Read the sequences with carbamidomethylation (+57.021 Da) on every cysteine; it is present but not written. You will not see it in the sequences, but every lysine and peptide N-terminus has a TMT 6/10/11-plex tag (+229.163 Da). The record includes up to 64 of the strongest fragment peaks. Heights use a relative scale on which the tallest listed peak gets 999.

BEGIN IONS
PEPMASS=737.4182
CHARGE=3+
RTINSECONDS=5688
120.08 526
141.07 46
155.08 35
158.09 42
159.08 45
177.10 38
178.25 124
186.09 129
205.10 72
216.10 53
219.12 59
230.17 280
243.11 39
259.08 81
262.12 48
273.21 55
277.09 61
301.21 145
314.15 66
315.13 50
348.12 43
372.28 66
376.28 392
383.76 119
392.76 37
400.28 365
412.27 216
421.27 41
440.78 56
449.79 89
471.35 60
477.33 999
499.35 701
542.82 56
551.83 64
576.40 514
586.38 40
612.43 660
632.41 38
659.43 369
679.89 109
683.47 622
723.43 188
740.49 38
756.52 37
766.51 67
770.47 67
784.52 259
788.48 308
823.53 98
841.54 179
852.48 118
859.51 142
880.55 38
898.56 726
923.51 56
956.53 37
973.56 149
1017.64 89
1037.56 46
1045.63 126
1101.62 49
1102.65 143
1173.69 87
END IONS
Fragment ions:
ion	m/z
imm(F)	120.08
internal TG-18	141.07
internal AN-28	158.09
internal TG	159.08
internal GF-28	177.10
internal AN	186.09
internal GF	205.10
internal TGG	216.10
cleaved tag	230.17
internal GAN	243.11
internal EM[+15.9949]-18	259.08
internal GGF	262.12
a1	273.21
internal EM[+15.9949]	277.09
b1	301.21
internal GANA	314.15
internal NAE	315.13
internal AEM[+15.9949]	348.12
a2	372.28
y1	376.28
b2	400.28
a3	471.35
y2	477.33
b3	499.35
y3	576.40
b4	612.43
y4-64	659.43
b5	683.47
y4	723.43
a6	756.52
b6-18	766.51
b6	784.52
y5-64	788.48
b7-18	823.53
b7	841.54
y5	852.48
y6-64	859.51
b8-18	880.55
b8	898.56
y6	923.51
y7-64	973.56
a9	1017.64
y7	1037.56
b9	1045.63
y9-64	1101.62
b10	1102.65
b11	1173.69
Assignment: AVVLATGGFGANAEM[+15.9949]VTK
Confidence in the match: firm, 99%
Competing matches: nothing close
Modified residues: oxidation on M15
Calculated monoisotopic mass: 2209.2182 Da
Mass error: +6.6 ppm
Cleavages seen: 17 of 17
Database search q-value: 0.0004
Observed mass: 2209.233 Da
Order not fixed by the main ion series: none

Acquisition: Species of origin: Desulfitobacterium hafniense DCB-2. Sample conditions: strain: DCB-2; material: cells; extract: OFF-Gel peptide fraction; fraction: 09. Proteolysis was carried out with trypsin. The instrument in this experiment was Orbitrap Fusion Lumos; ions were fragmented by HCD.